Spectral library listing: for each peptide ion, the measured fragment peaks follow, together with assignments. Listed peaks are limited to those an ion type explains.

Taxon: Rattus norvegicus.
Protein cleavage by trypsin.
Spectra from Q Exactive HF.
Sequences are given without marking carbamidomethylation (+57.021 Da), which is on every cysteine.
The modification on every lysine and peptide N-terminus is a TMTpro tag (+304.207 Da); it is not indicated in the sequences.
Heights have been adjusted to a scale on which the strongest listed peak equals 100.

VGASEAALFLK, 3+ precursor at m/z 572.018
Mz = 120.081; abundance = 37; label = Imm-F
Mz = 199.071; abundance = 11; label = internal-SE-H2O
Mz = 201.087; abundance = 1; label = internal-EA
Mz = 217.082; abundance = 4; label = internal-SE
Mz = 233.165; abundance = 13; label = internal-LF-CO
Mz = 261.160; abundance = 5; label = internal-LF
Mz = 288.119; abundance = 2; label = internal-ASE
Mz = 305.214; abundance = 5; label = tag ion
Mz = 376.287; abundance = 1; label = a1
Mz = 404.283; abundance = 9; label = b1
Mz = 451.320; abundance = 84; label = y1
Mz = 461.304; abundance = 7; label = b2
Mz = 504.346; abundance = 1; label = a3
Mz = 532.341; abundance = 30; label = b3
Mz = 564.404; abundance = 69; label = y2
Mz = 601.363; abundance = 25; label = b4-H2O
Mz = 619.373; abundance = 24; label = b4
Mz = 693.463; abundance = 1; label = y3-H2O
Mz = 711.472; abundance = 50; label = y3
Mz = 720.420; abundance = 4; label = a5
Mz = 730.405; abundance = 50; label = b5-H2O
Mz = 748.416; abundance = 96; label = b5
Mz = 791.458; abundance = 3; label = a6
Mz = 801.442; abundance = 5; label = b6-H2O
Mz = 819.453; abundance = 97; label = b6
Mz = 824.556; abundance = 9; label = y4
Mz = 862.495; abundance = 5; label = a7
Mz = 872.478; abundance = 3; label = b7-H2O
Mz = 890.490; abundance = 100; label = b7
Mz = 895.593; abundance = 2; label = y5
Mz = 975.579; abundance = 2; label = a8
Mz = 1003.575; abundance = 17; label = b8
Est. probability: 0.99